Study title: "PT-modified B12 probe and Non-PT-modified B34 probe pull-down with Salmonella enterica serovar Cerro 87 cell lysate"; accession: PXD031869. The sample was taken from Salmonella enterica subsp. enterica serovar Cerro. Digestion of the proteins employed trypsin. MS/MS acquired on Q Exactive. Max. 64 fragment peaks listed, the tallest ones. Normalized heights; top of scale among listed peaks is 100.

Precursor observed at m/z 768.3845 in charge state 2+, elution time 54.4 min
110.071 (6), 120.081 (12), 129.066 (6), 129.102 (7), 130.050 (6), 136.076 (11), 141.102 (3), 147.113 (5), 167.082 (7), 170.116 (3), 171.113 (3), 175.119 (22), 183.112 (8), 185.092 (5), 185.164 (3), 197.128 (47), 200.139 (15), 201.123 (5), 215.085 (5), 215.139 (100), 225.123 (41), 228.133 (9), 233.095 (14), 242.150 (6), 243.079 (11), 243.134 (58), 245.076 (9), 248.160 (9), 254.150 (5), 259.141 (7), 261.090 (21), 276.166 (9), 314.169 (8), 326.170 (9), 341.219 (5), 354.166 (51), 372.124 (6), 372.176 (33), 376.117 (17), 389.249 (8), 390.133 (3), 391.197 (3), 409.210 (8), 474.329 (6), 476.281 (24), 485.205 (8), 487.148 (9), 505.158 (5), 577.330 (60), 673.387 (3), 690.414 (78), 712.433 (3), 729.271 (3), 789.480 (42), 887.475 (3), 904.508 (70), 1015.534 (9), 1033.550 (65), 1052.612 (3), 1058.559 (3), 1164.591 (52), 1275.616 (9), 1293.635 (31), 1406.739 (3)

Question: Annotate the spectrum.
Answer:
- a2, 215.139
- y6, 690.414
- y8, 904.508
- y9, 1033.550
- y5, 577.330
- b2, 243.134
- y10, 1164.591
- b3-18, 354.166
- y7, 789.480
- b2-18, 225.123
- b3, 372.176
- y11, 1293.635
- y4, 476.281
- y1, 175.119
- int(EM), 261.090
- int(MED), 376.117
- int(EM-28), 233.095
- int(EM-18), 243.079
- int(ED), 245.076
- y2, 276.166
- y11-18, 1275.616
- y9-18, 1015.534
- int(SL-18), 183.112
- y3, 389.249
- b4-18, 485.205
- y2-17, 259.141
- int(EME-18), 372.124
- int(SL), 201.123
- int(EMED), 505.158
- y6-17, 673.387
- b6-18, 729.271
- y8-17, 887.475
- int(EME), 390.133

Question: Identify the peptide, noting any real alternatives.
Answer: ELEMEDVITSLTR
Confidence in the match: 0.99
Next best: -

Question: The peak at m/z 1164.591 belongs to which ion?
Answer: The m/z 1164.591 peak is y10, meaning the last 10 residues (MEDVITSLTR), charge 1+.

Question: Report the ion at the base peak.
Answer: You are looking at a2 at m/z 215.139, which corresponds to the first 2 residues (EL), charge 1+, minus CO.

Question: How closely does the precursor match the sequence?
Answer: Error in ppm: -0.3 (calculated m/z 768.3847).

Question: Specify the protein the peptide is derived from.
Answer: HTH-type transcriptional regulator SgrR (sgrR, A0A2T9Q7U5), residues 195 to 207.